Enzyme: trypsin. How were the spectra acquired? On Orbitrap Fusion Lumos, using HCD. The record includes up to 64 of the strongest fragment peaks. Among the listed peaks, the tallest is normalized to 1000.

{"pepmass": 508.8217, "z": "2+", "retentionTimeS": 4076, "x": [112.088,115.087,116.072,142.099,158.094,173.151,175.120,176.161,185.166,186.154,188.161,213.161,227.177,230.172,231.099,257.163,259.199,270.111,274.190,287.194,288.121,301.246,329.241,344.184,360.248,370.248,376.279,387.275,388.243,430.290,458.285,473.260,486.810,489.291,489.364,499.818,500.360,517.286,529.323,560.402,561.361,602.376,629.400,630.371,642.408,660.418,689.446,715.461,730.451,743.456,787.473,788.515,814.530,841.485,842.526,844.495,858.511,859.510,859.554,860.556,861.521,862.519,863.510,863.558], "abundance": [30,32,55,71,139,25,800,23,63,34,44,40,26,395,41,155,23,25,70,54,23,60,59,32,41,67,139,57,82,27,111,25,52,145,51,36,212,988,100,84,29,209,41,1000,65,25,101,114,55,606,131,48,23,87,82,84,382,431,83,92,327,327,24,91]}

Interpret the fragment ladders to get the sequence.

Neutral mass 1015.629 Da (precursor m/z 508.8217, 2+).

We read the y series from the C-terminus, starting from water plus a proton (19.018):
y1 175.120: +156.102 = R
y2 274.190: +99.070 = V
y3 387.275: +113.085 = L/I
y4 500.360: +113.085 = L/I
y5 629.400: +129.040 = E
y6 730.451: +101.051 = T
What is left from the last y ion to MH+: 286.19 = G with the terminal +229.16

b-ion ladder, read starting at the N-terminus, from a single proton (1.007):
b1 287.194: +286.187 = G with the terminal +229.16
b2 388.243: +101.049 = T
b3 517.286: +129.043 = E
b4 630.371: +113.085 = L/I
b5 743.456: +113.085 = L/I
b6 842.526: +99.070 = V
MH+ less water exceeds the last b ion by 156.10, corresponding to R

matched_peptide = [TMT6plex]-GTEILVR; calculated_mass = 1015.623 Da. The masses do not tell L from I, so that choice is not read from the ladders.

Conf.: near certain, 99%
Interpreted peaks: 112.088 [immonium R-NH3], 158.094 [y1-NH3], 175.120 [y1], 185.166 [int. LV-CO], 213.161 [int. LV], 227.177 [int. IL], 230.172 [tag ion], 231.099 [int. TE], 257.163 [y2-NH3], 259.199 [a1], 274.190 [y2], 287.194 [b1], 344.184 [int. TEI], 360.248 [a2], 370.248 [y3-NH3], 387.275 [y3], 388.243 [b2], 489.291 [a3], 499.818 [precursor-H2O 2+], 500.360 [y4], 517.286 [b3], 602.376 [a4], 629.400 [y5], 630.371 [b4], 715.461 [a5], 730.451 [y6], 743.456 [b5], 814.530 [a6], 842.526 [b6]